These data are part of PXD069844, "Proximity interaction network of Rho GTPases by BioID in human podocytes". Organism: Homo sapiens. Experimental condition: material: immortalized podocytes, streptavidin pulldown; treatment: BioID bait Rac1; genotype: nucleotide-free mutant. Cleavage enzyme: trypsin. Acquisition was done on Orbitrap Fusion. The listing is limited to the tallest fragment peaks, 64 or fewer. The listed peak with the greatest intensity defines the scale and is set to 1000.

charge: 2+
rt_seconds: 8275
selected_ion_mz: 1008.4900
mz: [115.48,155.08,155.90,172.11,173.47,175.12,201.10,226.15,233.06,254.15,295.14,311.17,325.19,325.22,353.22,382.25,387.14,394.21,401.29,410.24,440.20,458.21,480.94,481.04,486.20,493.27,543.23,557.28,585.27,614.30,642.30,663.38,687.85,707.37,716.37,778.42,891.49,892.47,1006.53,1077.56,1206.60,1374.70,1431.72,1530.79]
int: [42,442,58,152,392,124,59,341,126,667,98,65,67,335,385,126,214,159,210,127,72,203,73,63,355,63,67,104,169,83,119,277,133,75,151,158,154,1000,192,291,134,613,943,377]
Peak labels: internal PG at 155.08; y1 at 175.12; b2 at 233.06; internal PGV at 254.15; internal PGVV at 353.22; b4 at 387.14; y3 at 401.29; internal PGVVG at 410.24; a5 at 458.21; b5 at 486.20; a6 at 557.28; b6 at 585.27; a7 at 614.30; b7 at 642.30; y5 at 663.38; y12(2+) at 687.85; y13(2+) at 716.37; y6 at 778.42; y7 at 891.49; y17(2+) at 892.47; y8 at 1006.53; y9 at 1077.56; y10 at 1206.60; y12 at 1374.70; y13 at 1431.72; y14 at 1530.79
Proposed peptide: C(+58.01)APGVVGPAEADIDFDIIR
P(correct): 99%
Mass error: -0.8 ppm; Matched intensity: 77%; Cleavages seen: 13 of 18; Protein match: Filamin-A (FLNA, P21333); Position in protein: 810-828; Protein's organism: Homo sapiens; Precursor neutral mass: 2014.965 Da